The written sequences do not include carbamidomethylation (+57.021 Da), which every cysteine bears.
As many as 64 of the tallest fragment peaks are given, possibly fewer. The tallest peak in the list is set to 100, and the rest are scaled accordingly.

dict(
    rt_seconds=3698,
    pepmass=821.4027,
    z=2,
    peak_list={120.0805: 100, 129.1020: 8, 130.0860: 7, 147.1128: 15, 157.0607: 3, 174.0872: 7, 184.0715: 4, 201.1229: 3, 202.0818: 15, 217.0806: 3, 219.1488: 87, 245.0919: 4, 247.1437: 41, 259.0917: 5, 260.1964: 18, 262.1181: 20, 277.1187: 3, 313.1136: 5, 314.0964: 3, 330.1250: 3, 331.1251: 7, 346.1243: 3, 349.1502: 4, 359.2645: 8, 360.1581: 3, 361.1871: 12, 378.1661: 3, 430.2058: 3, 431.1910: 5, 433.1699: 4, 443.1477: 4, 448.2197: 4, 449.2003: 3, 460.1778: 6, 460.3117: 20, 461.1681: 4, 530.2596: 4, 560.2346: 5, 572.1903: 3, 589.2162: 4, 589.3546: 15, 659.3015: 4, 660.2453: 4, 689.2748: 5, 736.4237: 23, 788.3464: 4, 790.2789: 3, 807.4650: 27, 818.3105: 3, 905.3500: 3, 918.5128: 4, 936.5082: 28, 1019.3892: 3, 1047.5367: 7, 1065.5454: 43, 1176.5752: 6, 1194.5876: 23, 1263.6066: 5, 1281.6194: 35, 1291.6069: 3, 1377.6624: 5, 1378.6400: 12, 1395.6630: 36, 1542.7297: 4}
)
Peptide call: VFNSEEEAFETVLK
Reliability: very strong
Modified residues: none; Elemental formula: C74H112N16O26; Monoisotopic mass: 1640.7934 Da; Precursor error: -1.5 ppm; Share of listed intensity explained: 90%; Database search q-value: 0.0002; Neutral mass: 1640.791 Da; Stretches of unproven order: none
Peak labels:
| m/z | ion |
|---|---|
| 147.1128 | y1 |
| 260.1964 | y2 |
| 359.2645 | y3 |
| 460.3117 | y4 |
| 589.3546 | y5 |
| 736.4237 | y6 |
| 807.4650 | y7 |
| 936.5082 | y8 |
| 1065.5454 | y9 |
| 1194.5876 | y10 |
| 1281.6194 | y11 |
| 1395.6630 | y12 |
| 1542.7297 | y13 |
| 247.1437 | b2 |
| 361.1871 | b3 |
| 448.2197 | b4 |
| 129.1020 | y1-H2O |
| 130.0860 | y1-NH3 |
| 1047.5367 | y9-H2O |
| 1176.5752 | y10-H2O |
| 1263.6066 | y11-H2O |
| 1377.6624 | y12-H2O |
| 1378.6400 | y12-NH3 |
| 430.2058 | b4-H2O |
| 431.1910 | b4-NH3 |
| 560.2346 | b5-NH3 |
| 689.2748 | b6-NH3 |
| 219.1488 | a2 |
| 174.0872 | NS-CO internal |
| 184.0715 | NS-H2O internal |
| 201.1229 | TV internal |
| 202.0818 | NS internal |
| 217.0806 | SE internal |
| 259.0917 | EE internal |
| 262.1181 | FN internal |
| 277.1187 | FE internal |
| 313.1136 | NSE-H2O internal |
| 331.1251 | NSE internal |
| 346.1243 | SEE internal |
| 349.1502 | FNS internal |
| 360.1581 | FET-H2O internal |
| 378.1661 | FET internal |
| 449.2003 | AFET internal |
| 120.0805 | imm F |

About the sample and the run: Recorded for this sample: organism: Metallosphaera javensis and Candidatus Micrarchaeota ARM-1; material: whole cells; treatment: co-culture with symbiont ARM-1. Proteins were digested with trypsin. MS/MS on Orbitrap Exploris 480, fragmentation by HCD.